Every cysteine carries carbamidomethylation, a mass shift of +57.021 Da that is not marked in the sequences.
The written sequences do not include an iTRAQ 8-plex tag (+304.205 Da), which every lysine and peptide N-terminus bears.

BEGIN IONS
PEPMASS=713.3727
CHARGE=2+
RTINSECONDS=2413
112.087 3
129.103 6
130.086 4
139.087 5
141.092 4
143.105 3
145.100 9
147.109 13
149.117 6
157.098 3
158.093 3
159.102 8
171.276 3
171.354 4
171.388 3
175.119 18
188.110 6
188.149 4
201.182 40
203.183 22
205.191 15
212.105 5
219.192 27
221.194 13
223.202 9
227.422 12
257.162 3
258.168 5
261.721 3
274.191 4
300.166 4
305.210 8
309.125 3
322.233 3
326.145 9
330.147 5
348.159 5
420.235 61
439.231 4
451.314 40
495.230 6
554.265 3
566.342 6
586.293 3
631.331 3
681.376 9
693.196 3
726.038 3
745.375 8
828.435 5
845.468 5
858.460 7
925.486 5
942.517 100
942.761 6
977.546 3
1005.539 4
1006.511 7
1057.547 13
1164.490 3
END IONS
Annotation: 175.119 [y1], 274.191 [y2], 681.376 [y5], 1006.511 [y8], 420.235 [b1], 631.331 [b3], 745.375 [b4], 858.460 [b5], 1005.539 [b6], 158.093 [y1-NH3], 257.162 [y2-NH3], 942.517 [y8-CH4SO], 326.145 [internal PNN], 439.231 [internal PNNL], 586.293 [internal PNNLF], 112.087 [Imm-R-NH3], 305.210 [intact tag]
Possible peptides:
#1 DPNNLFM[Oxidation]VR [99%]
Formula: C55[13C]7H100N17[15N]O18S; Calculated mass: 1424.7389 Da; Error: -5.6 ppm; Observed mass: 1424.731 Da; Order not fixed by the main ion series: P2-N3

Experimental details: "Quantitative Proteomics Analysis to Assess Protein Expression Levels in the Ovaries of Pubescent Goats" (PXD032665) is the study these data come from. The sample material stems from Capra hircus. Sample details: strain: Anhui white goat; material: ovary; itraq mix: prepubertal and pubertal ovaries. The sample was digested using trypsin. Spectra from Q Exactive HF.